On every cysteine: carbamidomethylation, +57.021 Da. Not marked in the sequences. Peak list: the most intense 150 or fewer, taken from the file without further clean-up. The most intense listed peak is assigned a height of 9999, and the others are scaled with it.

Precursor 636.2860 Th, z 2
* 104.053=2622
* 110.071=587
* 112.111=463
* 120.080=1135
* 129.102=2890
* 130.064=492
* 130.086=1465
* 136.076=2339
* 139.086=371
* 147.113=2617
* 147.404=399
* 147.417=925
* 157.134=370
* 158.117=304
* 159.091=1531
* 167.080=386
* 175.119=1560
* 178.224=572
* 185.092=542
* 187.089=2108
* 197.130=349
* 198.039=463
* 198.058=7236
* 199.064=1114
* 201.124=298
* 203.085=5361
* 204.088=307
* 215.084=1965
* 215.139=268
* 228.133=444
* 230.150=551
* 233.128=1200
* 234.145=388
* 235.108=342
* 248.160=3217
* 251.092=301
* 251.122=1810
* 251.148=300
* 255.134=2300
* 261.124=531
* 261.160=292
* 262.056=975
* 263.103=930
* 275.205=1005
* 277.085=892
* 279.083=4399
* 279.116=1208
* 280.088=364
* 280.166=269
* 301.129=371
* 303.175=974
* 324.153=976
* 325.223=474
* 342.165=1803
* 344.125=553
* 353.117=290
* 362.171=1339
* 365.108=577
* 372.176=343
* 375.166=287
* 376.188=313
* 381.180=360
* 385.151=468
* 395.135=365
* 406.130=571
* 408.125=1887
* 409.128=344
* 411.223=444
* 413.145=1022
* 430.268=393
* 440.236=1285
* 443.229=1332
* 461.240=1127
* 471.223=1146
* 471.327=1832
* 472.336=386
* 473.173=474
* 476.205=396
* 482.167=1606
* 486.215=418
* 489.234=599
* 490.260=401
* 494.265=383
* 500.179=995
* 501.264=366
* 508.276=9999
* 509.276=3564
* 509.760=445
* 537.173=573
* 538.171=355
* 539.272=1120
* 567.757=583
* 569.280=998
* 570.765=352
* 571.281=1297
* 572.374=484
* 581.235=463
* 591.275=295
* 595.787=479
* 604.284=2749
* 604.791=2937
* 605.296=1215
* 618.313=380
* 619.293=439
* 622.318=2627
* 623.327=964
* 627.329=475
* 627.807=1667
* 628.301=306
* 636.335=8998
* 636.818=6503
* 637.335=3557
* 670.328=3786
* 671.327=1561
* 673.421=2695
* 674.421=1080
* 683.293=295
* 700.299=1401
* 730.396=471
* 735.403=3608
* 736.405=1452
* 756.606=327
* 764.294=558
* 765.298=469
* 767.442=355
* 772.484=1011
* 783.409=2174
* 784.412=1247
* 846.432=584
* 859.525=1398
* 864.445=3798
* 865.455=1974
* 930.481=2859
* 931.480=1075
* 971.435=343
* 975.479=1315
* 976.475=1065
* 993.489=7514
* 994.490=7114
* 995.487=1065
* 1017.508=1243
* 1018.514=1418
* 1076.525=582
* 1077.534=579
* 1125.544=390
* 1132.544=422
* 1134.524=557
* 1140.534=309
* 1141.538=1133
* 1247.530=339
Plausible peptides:
  MM[+15.9949]EELNPYTK	toss-up
  M[+15.9949]MEELNPYTK	long shot
The doubt is over which residue is modified.
Neutral mass: 1270.557 Da
Matched peaks (top candidate): y1+ +K = 147.113, y2+ +T = 248.160, y3+ +Y = 411.223, y4+ +P = 508.276, y5+ +N = 622.318, y6+ +L = 735.403, y7+ +E = 864.445, y8+ +E = 993.489, y9++ +M[+15.9949] = 570.765, b2+ +MM[+15.9949] = 279.083, b3+ +E = 408.125, b4+ +E = 537.173, b6+ +LN = 764.294, y1-H2O+ = 129.102, y1-NH3+ = 130.086, y2-H2O+ = 230.150, y4-H2O+ = 490.260, y7-H2O+ = 846.432, y8-H2O+ = 975.479, y9-CH4SO+ = 1076.525, b2-CH4SO+ = 215.084, b3-CH4SO+ = 344.125, b4-CH4SO+ = 473.173, b6-CH4SO+ = 700.299, prec-CH4SO++ = 604.284, PYT internal = 362.171, EEL internal = 372.176, NPY internal = 375.166, M[+15.9949]EE internal = 406.130, EELN internal = 486.215, immonium M = 104.053, immonium Y = 136.076, b2+ isotope = 280.088, b3+ isotope = 409.128, y4+ isotope = 509.276, b4+ isotope = 538.171, prec-CH4SO++ isotope = 604.791, prec-CH4SO++ 2nd isotope = 605.296, y5+ isotope = 623.327, y6+ isotope = 736.405, b6+ isotope = 765.298, y7+ isotope = 865.455, y8-H2O+ isotope = 976.475, y8+ isotope = 994.490, y8+ 2nd isotope = 995.487, y9-CH4SO+ isotope = 1077.534

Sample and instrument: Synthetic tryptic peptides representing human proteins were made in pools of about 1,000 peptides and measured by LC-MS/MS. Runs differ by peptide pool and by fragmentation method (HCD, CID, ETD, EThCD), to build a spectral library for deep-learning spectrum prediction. Conditions of this sample: run type: standard; material: synthetic tryptic peptide pool. The fragmentation method was HCD, and the measurements were made on Orbitrap Fusion ETD. Material: synthetic peptides.